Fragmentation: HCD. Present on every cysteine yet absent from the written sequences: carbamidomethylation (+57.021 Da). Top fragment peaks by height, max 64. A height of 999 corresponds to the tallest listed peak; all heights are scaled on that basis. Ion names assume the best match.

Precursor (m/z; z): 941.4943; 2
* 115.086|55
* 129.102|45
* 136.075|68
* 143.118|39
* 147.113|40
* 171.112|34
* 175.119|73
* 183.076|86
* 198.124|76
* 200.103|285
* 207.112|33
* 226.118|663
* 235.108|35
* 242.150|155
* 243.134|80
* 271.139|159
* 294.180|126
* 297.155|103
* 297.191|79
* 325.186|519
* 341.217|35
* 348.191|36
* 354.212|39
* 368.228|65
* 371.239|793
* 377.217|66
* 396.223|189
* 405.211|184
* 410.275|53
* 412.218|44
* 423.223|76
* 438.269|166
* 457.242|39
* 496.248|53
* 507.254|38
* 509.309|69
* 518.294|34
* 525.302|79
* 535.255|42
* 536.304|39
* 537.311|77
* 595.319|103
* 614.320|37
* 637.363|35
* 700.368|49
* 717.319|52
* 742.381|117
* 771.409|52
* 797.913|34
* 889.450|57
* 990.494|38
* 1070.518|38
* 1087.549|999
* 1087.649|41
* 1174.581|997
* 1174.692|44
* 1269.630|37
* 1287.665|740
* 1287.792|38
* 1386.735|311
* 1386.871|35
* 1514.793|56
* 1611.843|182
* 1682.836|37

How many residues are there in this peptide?
18 residues in total.

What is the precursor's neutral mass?
1880.974 Da, from (m/z − 1.00728) × 2.

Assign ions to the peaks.
175.12 y_1 +R | 371.24 y_3 +PV | 614.32 y_5 +QD | 742.38 y_7 +GA | 889.45 y_8 +F | 990.49 y_9 +T | 1087.55 y_10 +P | 1174.58 y_11 +S | 1287.67 y_12 +L | 1386.74 y_13 +V | 1514.79 y_14 +Q | 1611.84 y_15 +P | 200.10 b_2 +AQ | 271.14 b_3 +A | 496.25 b_5 +PQ | 595.32 b_6 +V | 354.21 y_3-NH3 | 1070.52 y_10-NH3 | 797.91 y_15-NH3²⁺ | 183.08 b_2-NH3 | 198.12 PQ-CO internal | 226.12 PQ internal | 297.16 QAP internal | 325.19 PQV internal | 341.22 QVL internal | 396.22 APQV internal | 438.27 PQVL internal | 525.30 PQVLS internal

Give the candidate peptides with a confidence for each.
AQAPQVLSPTFGAQDPVR (prob. 99%)

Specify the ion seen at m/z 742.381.
At m/z 742.381 the ion is y_7, which denotes the last 7 residues (GAQDPVR), charge 1+.

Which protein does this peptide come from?
Secernin-2 (SCRN2, Q96FV2), residues 326 to 343.